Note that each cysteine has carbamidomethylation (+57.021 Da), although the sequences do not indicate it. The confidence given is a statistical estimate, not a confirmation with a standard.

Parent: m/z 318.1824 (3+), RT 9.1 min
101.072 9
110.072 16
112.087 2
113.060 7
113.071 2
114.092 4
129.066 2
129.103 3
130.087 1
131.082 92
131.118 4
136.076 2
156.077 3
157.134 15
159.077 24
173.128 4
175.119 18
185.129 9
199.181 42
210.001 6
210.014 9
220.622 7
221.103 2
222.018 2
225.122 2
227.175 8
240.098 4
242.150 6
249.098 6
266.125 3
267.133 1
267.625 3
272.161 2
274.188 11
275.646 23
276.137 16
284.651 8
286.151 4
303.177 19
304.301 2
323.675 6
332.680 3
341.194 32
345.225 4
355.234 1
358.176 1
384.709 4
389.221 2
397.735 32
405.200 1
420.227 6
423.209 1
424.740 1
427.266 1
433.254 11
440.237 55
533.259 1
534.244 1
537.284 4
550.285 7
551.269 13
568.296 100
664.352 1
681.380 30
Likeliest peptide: SALIQHQR
Confidence: 0.50
Other contenders: SALLQHQR, 0.50
These differ only by I and L, which have the same mass.
Measured neutral mass: 951.525 Da
Fragment matches, taking the likeliest candidate:
568.296 → y4+
131.082 → a2+
440.237 → y3+
199.181 → internal LI-CO
341.194 → y5++
397.735 → y6++
681.380 → y5+
159.077 → b2+
303.177 → y2+
175.119 → y1+
276.137 → y4-NH3++
110.072 → immonium H
157.134 → internal AL-CO
551.269 → y4-NH3+
433.254 → y7++
101.072 → immonium Q
185.129 → internal AL
227.175 → internal LI
284.651 → y4++
550.285 → y4-H2O+
220.622 → y3++
242.150 → internal IQ
286.151 → y2-NH3+
332.680 → y5-NH3++
266.125 → internal QH
389.221 → y6-NH3++
272.161 → b3+
112.087 → immonium R-NH3
423.209 → y3-NH3+
355.234 → internal LIQ
664.352 → y5-NH3+
424.740 → y7-NH3++

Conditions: Source organism: Homo sapiens. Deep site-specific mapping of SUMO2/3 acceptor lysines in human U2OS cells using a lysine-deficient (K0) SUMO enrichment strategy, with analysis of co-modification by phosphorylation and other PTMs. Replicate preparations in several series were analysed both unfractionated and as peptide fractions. Sample details: strain: U2OS; material: cells; method: Q Exactive HF; fraction: F4. Fragmentation was carried out by HCD.